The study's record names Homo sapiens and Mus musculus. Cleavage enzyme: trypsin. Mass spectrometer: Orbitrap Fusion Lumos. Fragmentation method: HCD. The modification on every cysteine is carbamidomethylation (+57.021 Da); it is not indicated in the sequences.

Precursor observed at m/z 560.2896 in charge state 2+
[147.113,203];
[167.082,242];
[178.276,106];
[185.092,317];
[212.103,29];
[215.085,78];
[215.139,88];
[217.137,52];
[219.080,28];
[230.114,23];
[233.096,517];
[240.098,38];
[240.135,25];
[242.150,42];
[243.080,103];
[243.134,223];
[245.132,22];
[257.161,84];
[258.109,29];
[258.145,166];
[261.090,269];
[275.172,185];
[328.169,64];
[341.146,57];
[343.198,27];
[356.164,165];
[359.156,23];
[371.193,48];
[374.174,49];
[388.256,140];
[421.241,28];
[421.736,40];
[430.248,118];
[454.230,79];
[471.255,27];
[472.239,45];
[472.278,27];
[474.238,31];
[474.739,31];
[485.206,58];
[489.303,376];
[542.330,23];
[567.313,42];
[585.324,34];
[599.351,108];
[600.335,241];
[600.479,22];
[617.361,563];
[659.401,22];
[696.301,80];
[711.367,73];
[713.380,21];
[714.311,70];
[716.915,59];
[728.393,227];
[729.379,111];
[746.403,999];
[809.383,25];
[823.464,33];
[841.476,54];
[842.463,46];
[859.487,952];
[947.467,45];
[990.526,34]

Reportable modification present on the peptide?
No modification to report.

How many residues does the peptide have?
Number of residues: 9.

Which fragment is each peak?
147.11 is y1, 275.17 is y2, 388.26 is y3, 489.30 is y4, 617.36 is y5, 746.40 is y6, 859.49 is y7, 430.25 is y7^2, 990.53 is y8, 261.09 is b2, 374.17 is b3, 257.16 is y2-H2O, 258.15 is y2-NH3, 472.28 is y4-NH3, 599.35 is y5-H2O, 600.34 is y5-NH3, 728.39 is y6-H2O, 729.38 is y6-NH3, 841.48 is y7-H2O, 842.46 is y7-NH3, 421.24 is y7-H2O^2, 421.74 is y7-NH3^2, 243.08 is b2-H2O, 356.16 is b3-H2O, 485.21 is b4-H2O, 714.31 is b6-H2O, 233.10 is a2, 212.10 is internal-QT-H2O, 215.14 is internal-TL, 217.14 is internal-ML-CO, 230.11 is internal-QT, 240.10 is internal-EQ-H2O, 242.15 is internal-LQ, 243.13 is internal-LE, 245.13 is internal-ML, 258.11 is internal-EQ, 341.15 is internal-EQT-H2O, 343.20 is internal-QTL, 359.16 is internal-EQT, 371.19 is internal-LEQ, 471.26 is internal-QTLQ, 472.24 is internal-LEQT

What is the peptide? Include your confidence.
  EMLEQTLQK	confident